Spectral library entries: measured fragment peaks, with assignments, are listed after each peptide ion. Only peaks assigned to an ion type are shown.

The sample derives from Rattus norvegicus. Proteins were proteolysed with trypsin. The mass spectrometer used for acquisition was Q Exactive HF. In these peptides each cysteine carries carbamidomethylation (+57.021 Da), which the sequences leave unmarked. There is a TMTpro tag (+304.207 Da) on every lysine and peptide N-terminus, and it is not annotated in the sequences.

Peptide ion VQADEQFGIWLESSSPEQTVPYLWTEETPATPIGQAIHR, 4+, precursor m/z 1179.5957
<pre>
2995.478/7 y27+
2821.414/8 y25+
2734.383/27 y24+
2180.114/45 y19+
1806.913/17 y16+
1620.833/18 y15+
1591.845/13 b11+
1519.786/9 y14+
1478.760/72 b10+
1390.744/10 y13+
1292.681/100 b9+
1264.686/14 a9+
1261.701/19 y12+
1160.653/71 y11+
1122.575/58 b7+
1104.563/11 b7-H2O+
992.562/10 y9+
975.506/67 b6+
957.496/13 b6-H2O+
891.515/51 y8+
847.447/41 b5+
718.405/36 b4+
681.379/11 y6+
603.378/17 b3+
555.276/9 int(PEQTV)
532.341/18 b2+
456.209/9 int(PEQT)
429.213/9 int(WLE)
404.283/14 b1+
374.207/7 int(PYL)
355.161/20 int(PEQ)
312.178/7 y2+
300.170/15 int(IW)
272.176/16 int(IW-CO)
175.119/9 y1+
159.091/54 Imm-W
120.081/22 Imm-F
</pre>
P(correct): 99%

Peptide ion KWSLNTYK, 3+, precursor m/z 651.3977
<pre>
1237.757/13 b5+
1215.670/10 y7+
1010.628/12 b3+
829.474/14 y4+
737.517/11 b1+
715.431/12 y3+
614.383/12 y2+
451.320/100 y1+
305.214/29 cleaved tag
136.076/55 Imm-Y
</pre>
P(correct): 99%